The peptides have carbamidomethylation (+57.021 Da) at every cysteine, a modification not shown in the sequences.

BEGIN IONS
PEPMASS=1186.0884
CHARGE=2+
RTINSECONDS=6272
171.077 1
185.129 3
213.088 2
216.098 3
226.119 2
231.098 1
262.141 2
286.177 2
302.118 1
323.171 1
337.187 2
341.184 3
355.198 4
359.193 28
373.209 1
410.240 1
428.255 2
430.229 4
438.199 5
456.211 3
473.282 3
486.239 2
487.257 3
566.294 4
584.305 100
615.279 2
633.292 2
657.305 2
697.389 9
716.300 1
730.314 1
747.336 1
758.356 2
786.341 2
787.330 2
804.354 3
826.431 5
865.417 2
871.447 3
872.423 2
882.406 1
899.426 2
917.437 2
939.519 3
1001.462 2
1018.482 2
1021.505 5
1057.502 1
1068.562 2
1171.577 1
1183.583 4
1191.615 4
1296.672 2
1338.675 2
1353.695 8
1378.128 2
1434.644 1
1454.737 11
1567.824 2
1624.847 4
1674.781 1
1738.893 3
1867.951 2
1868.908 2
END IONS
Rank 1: ALTSMENGLTGLDEIEIPGAPDK, probability 99%
PTMs: none
Formula: C101H167N25O38S
Bond coverage: 20 of 22
Stretches of unproven order: A1-L2, D22-K23
Peak labels:
ion	m/z
y2	262.141
y3	359.193
y4	430.229
y5	487.257
y6	584.305
y7	697.389
y8	826.431
y9	939.519
y10	1068.562
y11	1183.583
y12	1296.672
y13	1353.695
y14	1454.737
y15	1567.824
y16	1624.847
y17	1738.893
y18	1867.951
b2	185.129
b3	286.177
b4	373.209
b6	633.292
b7	747.336
b8	804.354
b9	917.437
b10	1018.482
b16	1674.781
y3-H2O	341.184
y6-H2O	566.294
b4-H2O	355.198
b5-H2O	486.239
b6-H2O	615.279
b7-NH3	730.314
b8-H2O	786.341
b8-NH3	787.330
b9-H2O	899.426
b10-NH3	1001.462
b11-H2O	1057.502
b12-NH3	1171.577
int(PD)	213.088
int(PGA)	226.119
int(PGAP)	323.171
int(PGAPD)	438.199

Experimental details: organism=Paracoccus denitrificans PD1222. Experimental condition: strain: PD1222; material: cells; time: mid-exponential phase; extract: SDS lysate, tryptic peptides (SP3). The proteins were cleaved with trypsin. The instrument in this experiment was Q Exactive.